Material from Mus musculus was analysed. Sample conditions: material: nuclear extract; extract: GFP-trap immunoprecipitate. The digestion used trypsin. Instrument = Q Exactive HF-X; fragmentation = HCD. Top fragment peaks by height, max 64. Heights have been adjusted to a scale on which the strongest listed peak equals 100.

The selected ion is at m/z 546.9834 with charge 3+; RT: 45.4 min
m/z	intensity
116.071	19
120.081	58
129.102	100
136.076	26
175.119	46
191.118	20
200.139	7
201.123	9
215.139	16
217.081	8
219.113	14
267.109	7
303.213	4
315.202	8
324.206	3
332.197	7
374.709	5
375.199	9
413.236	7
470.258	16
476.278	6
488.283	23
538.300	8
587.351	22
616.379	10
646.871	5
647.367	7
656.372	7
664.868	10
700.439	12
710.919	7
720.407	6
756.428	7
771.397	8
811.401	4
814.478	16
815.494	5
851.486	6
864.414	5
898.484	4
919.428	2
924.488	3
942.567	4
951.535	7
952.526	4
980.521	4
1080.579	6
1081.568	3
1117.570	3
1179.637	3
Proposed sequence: KAFLVEHNLVLAER (secure)
Share of listed intensity explained: 50% | Cleavages seen: 11 of 13 | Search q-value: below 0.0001 | Observed mass: 1637.928 Da | Residues whose order the peaks leave open: K1-A2, A12-E13
Annotation: 175.12: y1+, 375.20: y3+, 488.28: y4+, 587.35: y5+, 700.44: y6+, 814.48: y7+, 951.54: y8+, 476.28: y8++, 1080.58: y9+, 1179.64: y10+, 646.87: y11++, 720.41: y12++, 200.14: b2+, 413.24: b7++, 470.26: b8++, 191.12: int. AF-CO, 219.11: int. AF, 267.11: int. EH, 332.20: int. AFL, 120.08: immonium F, 647.37: y11++ isotope